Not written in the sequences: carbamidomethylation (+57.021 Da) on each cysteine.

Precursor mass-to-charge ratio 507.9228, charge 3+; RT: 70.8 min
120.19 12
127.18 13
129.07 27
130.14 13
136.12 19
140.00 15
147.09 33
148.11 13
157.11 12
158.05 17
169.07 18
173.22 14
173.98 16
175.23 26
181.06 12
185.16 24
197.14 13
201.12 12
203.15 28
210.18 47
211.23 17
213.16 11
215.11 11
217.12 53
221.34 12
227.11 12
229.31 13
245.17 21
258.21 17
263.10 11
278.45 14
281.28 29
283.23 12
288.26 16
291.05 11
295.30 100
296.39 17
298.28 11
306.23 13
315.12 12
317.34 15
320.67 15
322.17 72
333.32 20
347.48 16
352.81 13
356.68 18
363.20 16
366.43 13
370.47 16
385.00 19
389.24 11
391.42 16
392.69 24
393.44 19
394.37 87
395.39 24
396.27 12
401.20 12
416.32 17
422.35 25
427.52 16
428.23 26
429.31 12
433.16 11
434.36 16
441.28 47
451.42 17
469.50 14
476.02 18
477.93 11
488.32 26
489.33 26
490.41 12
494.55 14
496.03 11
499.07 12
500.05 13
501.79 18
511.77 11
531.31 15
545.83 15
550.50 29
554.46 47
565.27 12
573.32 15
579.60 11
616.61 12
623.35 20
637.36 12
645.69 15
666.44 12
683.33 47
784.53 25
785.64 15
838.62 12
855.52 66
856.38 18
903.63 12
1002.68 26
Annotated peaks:
  147.09 y1+
  422.35 y3+ or y10+++
  258.21 b2+ or b4++
  389.24 y6++
Assignment: QEKETELELQM[Oxidation]K
How sure: low, 40%
Observed mass: 1520.747 Da

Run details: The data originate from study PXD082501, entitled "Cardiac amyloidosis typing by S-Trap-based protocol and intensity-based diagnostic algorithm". The sample analysed here came from Homo sapiens. Sample details: material: endomyocardial biopsy, amyloid-rich microdissected area; clinical group: cardiac amyloidosis; extract: S-Trap tryptic digest. The proteins were cleaved with trypsin. Peptides were fragmented with HCD and the spectra were recorded on Orbitrap Fusion. Low-resolution MS/MS; allow 0.5 m/z on fragment masses.